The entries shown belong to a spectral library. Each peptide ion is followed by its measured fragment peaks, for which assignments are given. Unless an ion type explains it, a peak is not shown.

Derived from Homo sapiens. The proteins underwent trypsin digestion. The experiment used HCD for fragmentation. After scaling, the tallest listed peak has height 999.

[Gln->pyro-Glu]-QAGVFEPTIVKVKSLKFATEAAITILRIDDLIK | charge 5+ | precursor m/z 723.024
120.081 303 = F immonium | 129.103 600 = y1-H2O | 130.087 86 = y1-NH3 | 147.113 176 = y1 | 155.082 32 = a2 |
183.077 76 = b2 | 187.145 34 = y3++ | 212.103 31 = a3 | 260.197 64 = y2 | 311.172 999 = a4 |
339.167 494 = b4 | 373.282 159 = y3 | 411.262 49 = internal-PTIV | 458.241 47 = a5 | 486.235 98 = b5 |
488.309 70 = y4 | 539.359 29 = internal-PTIVK | 600.371 80 = y10++ | 638.426 44 = internal-PTIVKV | 677.735 30 = y18+++ |
692.436 39 = y12++ | 727.953 89 = y13++ | 728.451 89 = y13++ isotope | 744.444 28 = y20+++ | 792.474 70 = y14++ |
842.999 151 = y15++ | 862.863 74 = y23+++ | 872.528 34 = y7 | 878.519 148 = y16++ | 895.883 91 = y24+++ |
933.587 69 = y25+++ | 952.052 231 = y17++ | 967.270 53 = y26+++ | 967.595 104 = y8-H2O | 999.618 300 = y27+++ |
1016.099 48 = y18++ | 1116.158 34 = y20++ | 1199.742 42 = y10
Confidence: almost certain, 99%

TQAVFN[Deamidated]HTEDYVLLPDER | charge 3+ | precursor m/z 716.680
101.071 109 = Q immonium | 102.055 233 = E immonium | 110.071 175 = H immonium | 120.081 746 = F immonium | 136.076 999 = Y immonium |
143.118 102 = internal-AV-CO | 171.112 110 = internal-AV | 175.119 195 = y1 | 185.165 46 = internal-VL-CO | 199.180 165 = internal-LL-CO |
202.118 37 = a2 | 212.103 46 = b2-H2O | 213.086 111 = b2-NH3 | 213.160 44 = internal-VL | 227.175 47 = internal-LL |
230.113 819 = b2 | 301.151 361 = b3 | 304.161 599 = y2 | 516.240 664 = y4 | 629.327 286 = y5 |
654.279 48 = b11++ | 742.409 324 = y6 | 743.863 132 = y12++ | 792.367 86 = y13-H2O++ | 801.371 93 = y13++ |
841.469 96 = y7 | 865.901 48 = y14-H2O++ | 866.402 112 = y14-NH3++ | 924.443 122 = y15++ | 950.962 38 = y16-H2O++ |
951.453 141 = y16-NH3++ | 959.965 332 = y16++ | 1307.551 37 = b11 | 1349.670 119 = y11
Confidence: almost certain, 99%

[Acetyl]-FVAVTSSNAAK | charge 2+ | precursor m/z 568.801
120.081 545 = F immonium | 129.102 999 = y1-H2O | 130.086 632 = y1-NH3 | 147.112 970 = y1 | 162.091 117 = a1 |
190.086 49 = b1 | 201.123 159 = y2-NH3 | 218.150 53 = y2 | 289.155 676 = b2 | 360.189 300 = b3 |
403.230 42 = y4 | 490.260 54 = y5 | 577.293 203 = y6 | 678.337 405 = y7 | 777.405 210 = y8 |
848.446 181 = y9
Confidence: almost certain, 99%

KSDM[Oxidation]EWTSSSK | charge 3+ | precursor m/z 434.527
101.107 31 = a1 | 102.055 226 = E immonium | 129.102 588 = y1-H2O | 130.086 186 = y1-NH3 | 147.113 359 = y1 |
159.092 999 = W immonium | 216.134 60 = b2 | 234.144 180 = y2 | 321.176 195 = y3 | 331.161 70 = b3 |
408.209 456 = y4 | 428.849 59 = precursor-NH3+++ | 478.195 65 = b4 | 491.243 53 = y5-H2O | 509.257 689 = y5 |
543.242 162 = b5-CH4SO | 589.223 47 = b5-H2O | 607.239 275 = b5 | 695.338 48 = y6
Confidence: almost certain, 99%